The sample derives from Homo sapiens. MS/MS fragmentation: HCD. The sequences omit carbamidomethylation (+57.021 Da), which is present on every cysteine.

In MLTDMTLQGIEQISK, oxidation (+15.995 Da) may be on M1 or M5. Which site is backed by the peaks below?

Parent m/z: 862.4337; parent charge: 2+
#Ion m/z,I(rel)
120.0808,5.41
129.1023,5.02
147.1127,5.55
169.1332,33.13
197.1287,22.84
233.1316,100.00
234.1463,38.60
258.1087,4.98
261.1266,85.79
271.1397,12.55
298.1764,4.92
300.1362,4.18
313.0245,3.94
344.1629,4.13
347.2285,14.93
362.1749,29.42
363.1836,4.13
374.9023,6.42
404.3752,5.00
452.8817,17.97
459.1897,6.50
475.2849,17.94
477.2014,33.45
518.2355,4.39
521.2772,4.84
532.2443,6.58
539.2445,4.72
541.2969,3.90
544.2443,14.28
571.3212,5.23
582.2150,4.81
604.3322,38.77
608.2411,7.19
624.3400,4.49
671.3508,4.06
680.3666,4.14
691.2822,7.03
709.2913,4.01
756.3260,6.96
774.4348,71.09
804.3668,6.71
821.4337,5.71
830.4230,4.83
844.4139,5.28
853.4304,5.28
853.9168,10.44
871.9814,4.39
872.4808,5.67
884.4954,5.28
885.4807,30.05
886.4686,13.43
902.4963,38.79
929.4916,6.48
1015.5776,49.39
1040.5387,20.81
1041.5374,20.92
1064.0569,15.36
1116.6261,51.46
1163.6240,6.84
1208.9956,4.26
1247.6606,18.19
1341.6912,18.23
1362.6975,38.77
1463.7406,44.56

Supporting ion data: b2 at 261.1266, y12 at 1362.6975 and y13 at 1463.7406. Fit: M1, not M5. M(+15.99)LTDMTLQGIEQISK, with M1 as the site.

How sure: secure
Ions assigned:
mz,ion
129.1023,y1-H2O
147.1127,y1
197.1287,b2-CH4SO
233.1316,a2
234.1463,y2
258.1087,internal EQ
261.1266,b2
298.1764,b3-CH4SO
344.1629,b3-H2O
347.2285,y3
362.1749,b3
459.1897,b4-H2O
475.2849,y4
477.2014,b4
544.2443,b5-CH4SO
604.3322,y5
608.2411,b5
624.3400,y11^2+
691.2822,b6-H2O
709.2913,b6
774.4348,y7
804.3668,b7-H2O
853.4304,precursor-H2O^2+
853.9168,precursor-NH3^2+
902.4963,y8
1015.5776,y9
1116.6261,y10
1247.6606,y11
1362.6975,y12
1463.7406,y13